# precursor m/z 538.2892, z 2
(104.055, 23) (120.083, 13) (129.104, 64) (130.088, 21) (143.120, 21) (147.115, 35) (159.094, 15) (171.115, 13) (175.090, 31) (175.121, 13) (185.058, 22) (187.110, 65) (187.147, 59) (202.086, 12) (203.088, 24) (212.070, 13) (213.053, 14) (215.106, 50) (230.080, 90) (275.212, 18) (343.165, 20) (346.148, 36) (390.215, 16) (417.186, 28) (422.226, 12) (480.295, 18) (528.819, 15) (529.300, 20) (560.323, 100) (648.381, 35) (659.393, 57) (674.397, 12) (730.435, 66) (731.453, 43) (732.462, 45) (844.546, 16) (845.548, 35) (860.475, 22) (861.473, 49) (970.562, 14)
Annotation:
mz,ion
175.121,y1
390.215,y3
560.323,y5
659.393,y6
730.435,y7
861.473,y8
215.106,b2
346.148,b3
417.186,b4
187.110,a2
143.120,int. AV-CO
171.115,int. AV
203.088,int. MA
104.055,M immonium
Hits:
1) DVMAVGISQR [firm, 99%]
Calculated monoisotopic mass: 1074.5492 Da; Bonds covered: 6 of 9; Measured neutral mass: 1074.564 Da

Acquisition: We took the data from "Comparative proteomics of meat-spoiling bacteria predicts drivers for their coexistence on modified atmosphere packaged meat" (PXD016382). Sample details: material: bacterial cells; medium: meat simulation medium; time: exponential growth phase. Proteins were cut into peptides with trypsin. For these measurements the instrument was Q Exactive HF-X and fragmentation was done by HCD.